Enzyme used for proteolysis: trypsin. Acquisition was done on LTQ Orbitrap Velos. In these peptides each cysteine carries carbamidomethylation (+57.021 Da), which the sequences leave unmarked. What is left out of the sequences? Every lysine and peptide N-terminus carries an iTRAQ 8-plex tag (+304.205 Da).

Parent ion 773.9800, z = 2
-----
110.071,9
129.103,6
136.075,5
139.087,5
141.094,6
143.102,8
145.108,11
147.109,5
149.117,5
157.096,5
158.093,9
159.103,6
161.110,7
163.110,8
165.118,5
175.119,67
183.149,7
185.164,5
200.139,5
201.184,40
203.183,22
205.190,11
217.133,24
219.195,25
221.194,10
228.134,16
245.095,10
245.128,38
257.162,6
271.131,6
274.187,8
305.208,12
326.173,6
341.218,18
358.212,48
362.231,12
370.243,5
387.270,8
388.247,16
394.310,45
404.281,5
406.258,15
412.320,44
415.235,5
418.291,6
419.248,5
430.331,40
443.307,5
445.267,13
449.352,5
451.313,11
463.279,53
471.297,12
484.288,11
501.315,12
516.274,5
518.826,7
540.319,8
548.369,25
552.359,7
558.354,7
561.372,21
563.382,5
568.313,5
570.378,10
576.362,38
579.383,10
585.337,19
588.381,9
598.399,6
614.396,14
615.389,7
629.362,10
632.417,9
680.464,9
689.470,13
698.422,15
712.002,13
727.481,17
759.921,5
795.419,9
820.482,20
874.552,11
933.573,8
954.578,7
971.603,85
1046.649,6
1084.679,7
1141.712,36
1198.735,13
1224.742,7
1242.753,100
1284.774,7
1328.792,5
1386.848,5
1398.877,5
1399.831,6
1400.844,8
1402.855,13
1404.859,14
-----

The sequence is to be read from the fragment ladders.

At charge 2+, a precursor m/z of 773.9800 gives a neutral mass of 1545.945 Da.

Take water plus a proton (19.018) as the start and read the y series from the C-terminus:
y1 175.119: +156.101 = R
y2 274.187: +99.068 = V
y3 387.270: +113.083 = L/I
y4 501.315: +114.045 = N
y5 614.396: +113.081 = L/I
y6 727.481: +113.085 = L/I
y7 874.552: +147.071 = F
y8 971.603: +97.051 = P
y9 1084.679: +113.076 = L/I
y10 1141.712: +57.033 = G
Taking the last y ion from MH+ leaves 405.24 = T with the terminal +304.21

b ladder (N-terminus first), start = proton (1.007):
b1 406.258: +405.251 = T with the terminal +304.21
b2 463.279: +57.021 = G
b3 576.362: +113.083 = L/I
b5 820.482: +244.120 = perhaps F + P, or L/I + M (order unknown)
b6 933.573: +113.091 = L/I
b7 1046.649: +113.076 = L/I

We match the spectrum to TGLPFLLNLVR, calculated mass 1545.955 Da. Note that the steps do not separate L from I.

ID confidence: confident, 99%
Ion assignments: {"y1-17": 158.093, "y1": 175.119, "y2-17": 257.162, "y2": 274.187, "internal LLN": 341.218, "internal LPF": 358.212, "y3-17": 370.243, "y3": 387.270, "b1": 406.258, "internal GLPF": 415.235, "b2-18": 445.267, "b2": 463.279, "internal LPFL": 471.297, "y4-17": 484.288, "y4": 501.315, "a3": 548.369, "b3-18": 558.354, "b3": 576.362, "internal PFLLN": 585.337, "y5": 614.396, "internal PFLLNL": 698.422, "y6": 727.481, "b5": 820.482, "y7": 874.552, "b6": 933.573, "y8-17": 954.578, "y8": 971.603, "b7": 1046.649, "y9": 1084.679, "y10": 1141.712}